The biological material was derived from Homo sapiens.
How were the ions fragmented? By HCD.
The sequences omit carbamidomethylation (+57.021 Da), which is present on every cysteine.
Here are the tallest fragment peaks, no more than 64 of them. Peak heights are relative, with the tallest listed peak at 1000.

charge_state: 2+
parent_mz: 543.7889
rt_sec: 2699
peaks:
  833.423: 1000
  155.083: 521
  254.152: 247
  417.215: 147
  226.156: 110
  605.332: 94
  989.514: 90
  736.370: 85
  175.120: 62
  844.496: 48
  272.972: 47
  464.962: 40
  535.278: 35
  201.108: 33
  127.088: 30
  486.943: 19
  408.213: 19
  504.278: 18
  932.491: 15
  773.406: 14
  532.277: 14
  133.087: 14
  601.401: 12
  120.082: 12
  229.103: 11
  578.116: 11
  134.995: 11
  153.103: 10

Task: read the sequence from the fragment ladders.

Given a precursor m/z of 543.7889 and a charge of 2+, the neutral mass equals 1085.563 Da.

The y ions, taken from the C-terminus, build up from water plus a proton (19.018):
y1 175.120: +156.102 = R
y 504.278: +329.158 = a gap, not read here
y 605.332: +101.054 = T
y 736.370: +131.038 = M
y 833.423: +97.053 = P
y 932.491: +99.068 = V
y 989.514: +57.023 = G
What remains between the final y ion and the whole peptide (MH+)? 97.06 = P

We read the b series from the N-terminus, starting from a proton (1.007):
b2 155.083: +154.076 = a mass that would fit G + P
b3 254.152: +99.069 = V

Result: PGVPMT{329.158}R, incomplete where a mass is shown.

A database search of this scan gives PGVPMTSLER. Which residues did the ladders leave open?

- SLE: calculated 329.159, observed 329.158
Whole peptide: calculated 1085.554 Da, measured 1085.563.

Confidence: secure, 99%
Fragment annotation:
833.42: y7
155.08: b2
254.15: b3
417.22: y7++
226.16: a3
605.33: y5
989.51: y9
736.37: y6
175.12: y1
535.28: precursor-NH3++
201.11: internal PM-CO
127.09: a2
408.21: y7-H2O++
504.28: y4
932.49: y8
229.10: internal PM